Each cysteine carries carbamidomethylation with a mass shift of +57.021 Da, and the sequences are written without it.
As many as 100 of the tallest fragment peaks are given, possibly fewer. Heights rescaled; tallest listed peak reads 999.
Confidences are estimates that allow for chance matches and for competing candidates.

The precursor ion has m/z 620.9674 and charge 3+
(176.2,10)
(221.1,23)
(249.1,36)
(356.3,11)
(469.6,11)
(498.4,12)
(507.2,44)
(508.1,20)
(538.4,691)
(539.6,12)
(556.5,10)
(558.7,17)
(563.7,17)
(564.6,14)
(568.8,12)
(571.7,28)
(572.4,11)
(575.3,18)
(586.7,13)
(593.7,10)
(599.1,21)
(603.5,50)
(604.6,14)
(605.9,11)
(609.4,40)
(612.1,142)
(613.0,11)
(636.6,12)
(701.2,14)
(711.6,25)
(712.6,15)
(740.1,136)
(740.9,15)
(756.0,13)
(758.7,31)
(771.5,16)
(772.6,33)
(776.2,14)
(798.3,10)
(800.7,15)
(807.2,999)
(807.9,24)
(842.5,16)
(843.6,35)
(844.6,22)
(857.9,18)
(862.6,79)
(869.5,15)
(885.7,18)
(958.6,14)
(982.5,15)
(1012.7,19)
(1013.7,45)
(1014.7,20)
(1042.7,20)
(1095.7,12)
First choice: FTPDEVVAYQQHQGNK
Probability: 99%
Modified residues: none
Mass error: +0.1 ppm
Share of listed intensity explained: 61%
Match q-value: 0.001
Protein match: Uncharacterized protein (NWMN_0011, A0A0H3KD65)
Protein positions: 204-219
Taxon: Staphylococcus aureus
Measured neutral mass: 1859.880 Da
Residues the ladder does not order: F1-T2, D4-Q10, Q11-Q13, G14-K16
Fragment ions: 221.1 a_2 | 249.1 b_2 | 538.4 y_14+++ | 711.6 y_6 | 712.6 y_6 isotope | 758.7 y_13++ | 772.6 b_13++ | 807.2 y_14++

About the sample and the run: The origin of the sample is Staphylococcus aureus subsp. aureus str. Newman. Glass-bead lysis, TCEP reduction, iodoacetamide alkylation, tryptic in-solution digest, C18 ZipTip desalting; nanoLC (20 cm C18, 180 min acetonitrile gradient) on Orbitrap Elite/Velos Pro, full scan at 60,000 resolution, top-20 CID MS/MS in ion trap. Proteins were subjected to digestion with trypsin. Acquired with CID fragmentation. The fragment scans are low resolution (about ±0.5 m/z).